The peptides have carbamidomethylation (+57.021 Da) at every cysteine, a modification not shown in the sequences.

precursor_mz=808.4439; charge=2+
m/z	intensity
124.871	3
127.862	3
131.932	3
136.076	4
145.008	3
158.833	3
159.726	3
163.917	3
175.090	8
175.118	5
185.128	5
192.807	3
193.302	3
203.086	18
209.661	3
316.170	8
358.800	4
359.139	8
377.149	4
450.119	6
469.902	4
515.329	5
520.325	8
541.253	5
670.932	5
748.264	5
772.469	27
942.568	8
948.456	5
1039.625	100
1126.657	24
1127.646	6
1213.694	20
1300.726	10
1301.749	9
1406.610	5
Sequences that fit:
1) MALSSSPGISAVQLVR	0.99
Modified residues: none
Theoretical neutral mass: 1614.8763 Da
Precursor error: -1.9 ppm
Intensity explained: 71%
Cleavages seen: 9 of 15
Protein match: Enhancer of polycomb homolog 2 (EPC2, Q52LR7)
Measured neutral mass: 1614.873 Da
Assignments: 175.090 a2, 175.118 y1, 185.128 internal AL, 203.086 b2, 316.170 b3, 515.329 y4, 520.325 y10(2+), 772.469 y7, 942.568 y9, 1039.625 y10, 1126.657 y11, 1213.694 y12, 1300.726 y13

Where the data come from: Sample species: Homo sapiens. Fragmentation technique: HCD.